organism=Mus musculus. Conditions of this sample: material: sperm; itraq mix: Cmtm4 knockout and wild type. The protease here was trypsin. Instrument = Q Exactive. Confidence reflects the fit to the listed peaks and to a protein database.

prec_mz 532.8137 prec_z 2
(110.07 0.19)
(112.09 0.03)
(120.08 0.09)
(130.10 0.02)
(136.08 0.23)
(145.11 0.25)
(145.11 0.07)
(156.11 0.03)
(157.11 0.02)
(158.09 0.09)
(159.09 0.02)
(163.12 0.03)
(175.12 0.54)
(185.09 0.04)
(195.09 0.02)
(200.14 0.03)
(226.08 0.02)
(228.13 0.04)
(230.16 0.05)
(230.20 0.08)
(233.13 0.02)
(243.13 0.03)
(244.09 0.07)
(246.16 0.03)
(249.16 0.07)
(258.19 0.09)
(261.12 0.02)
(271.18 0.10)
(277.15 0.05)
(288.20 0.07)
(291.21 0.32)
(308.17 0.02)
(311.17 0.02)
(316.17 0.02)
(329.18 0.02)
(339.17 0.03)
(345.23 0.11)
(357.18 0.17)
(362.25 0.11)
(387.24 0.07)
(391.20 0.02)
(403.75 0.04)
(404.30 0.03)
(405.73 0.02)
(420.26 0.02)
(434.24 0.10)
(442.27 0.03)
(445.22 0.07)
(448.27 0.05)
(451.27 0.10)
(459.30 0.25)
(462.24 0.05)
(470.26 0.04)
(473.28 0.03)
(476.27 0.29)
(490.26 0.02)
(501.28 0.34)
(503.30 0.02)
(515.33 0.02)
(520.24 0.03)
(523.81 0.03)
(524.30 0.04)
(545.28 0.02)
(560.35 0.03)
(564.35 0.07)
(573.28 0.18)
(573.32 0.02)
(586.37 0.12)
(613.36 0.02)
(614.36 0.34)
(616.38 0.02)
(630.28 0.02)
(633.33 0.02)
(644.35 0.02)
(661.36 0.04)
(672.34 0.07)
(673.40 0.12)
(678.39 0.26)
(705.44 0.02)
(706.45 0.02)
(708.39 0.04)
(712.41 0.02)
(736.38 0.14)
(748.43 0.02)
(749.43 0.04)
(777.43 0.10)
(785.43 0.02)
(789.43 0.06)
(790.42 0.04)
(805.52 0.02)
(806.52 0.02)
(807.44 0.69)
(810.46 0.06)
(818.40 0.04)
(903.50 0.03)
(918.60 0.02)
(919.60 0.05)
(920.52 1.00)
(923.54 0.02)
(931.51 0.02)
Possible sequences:
1. (+144.10)-IENIYLR - 50%
2. (+144.10)-IENIYIR - 50%
The I/L forms fit the peaks equally well.
Observed mass: 1063.613 Da
Fragment assignments for the leading candidate:
112.09 → immonium R-NH3
136.08 → immonium Y
145.11 → whole tag
157.11 → y1-H2O
158.09 → y1-NH3
175.12 → y1
230.20 → a1
258.19 → b1
271.18 → y2-NH3
288.20 → y2
339.17 → ENI-H2O internal
357.18 → ENI internal
387.24 → b2
391.20 → NIY internal
434.24 → y3-NH3
451.27 → y3
473.28 → a3
501.28 → b3
520.24 → ENIY internal
523.81 → parent-H2O^2+
524.30 → parent-NH3^2+
564.35 → y4
586.37 → a4
614.36 → b4
661.36 → y5-NH3
678.39 → y5
749.43 → a5
777.43 → b5
789.43 → y6-H2O
790.42 → y6-NH3
807.44 → y6